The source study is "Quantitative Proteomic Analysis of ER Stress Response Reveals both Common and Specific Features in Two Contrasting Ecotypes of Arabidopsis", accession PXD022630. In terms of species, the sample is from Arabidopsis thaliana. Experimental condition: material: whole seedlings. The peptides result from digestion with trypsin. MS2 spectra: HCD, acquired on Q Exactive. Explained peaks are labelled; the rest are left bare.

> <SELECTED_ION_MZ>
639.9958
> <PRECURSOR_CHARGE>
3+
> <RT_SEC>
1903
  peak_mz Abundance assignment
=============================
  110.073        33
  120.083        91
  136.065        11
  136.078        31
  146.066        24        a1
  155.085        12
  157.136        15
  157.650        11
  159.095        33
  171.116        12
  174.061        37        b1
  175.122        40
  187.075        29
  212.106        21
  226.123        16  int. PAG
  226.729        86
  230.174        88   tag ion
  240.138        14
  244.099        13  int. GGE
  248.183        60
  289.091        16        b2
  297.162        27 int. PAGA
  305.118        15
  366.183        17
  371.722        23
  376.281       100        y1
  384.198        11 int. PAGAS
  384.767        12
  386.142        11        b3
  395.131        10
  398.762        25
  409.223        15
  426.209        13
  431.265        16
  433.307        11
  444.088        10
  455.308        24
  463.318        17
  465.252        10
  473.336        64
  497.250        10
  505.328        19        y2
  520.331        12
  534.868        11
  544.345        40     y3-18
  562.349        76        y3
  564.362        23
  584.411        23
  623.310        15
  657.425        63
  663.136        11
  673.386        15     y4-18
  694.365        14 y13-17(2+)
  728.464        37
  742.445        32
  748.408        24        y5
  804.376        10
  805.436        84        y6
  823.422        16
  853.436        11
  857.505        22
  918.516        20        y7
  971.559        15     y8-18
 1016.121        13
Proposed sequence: [+42.0106]-MDPAGASVASAIGGEGEK[+229.1629]
Estimated confidence: almost certain, 99%
Molecular formula: C77[13C]4H133N20[15N]O30S | Calculated mass: 1916.9352 Da | Precursor error: +15.8 ppm | Bonds covered: 9 of 17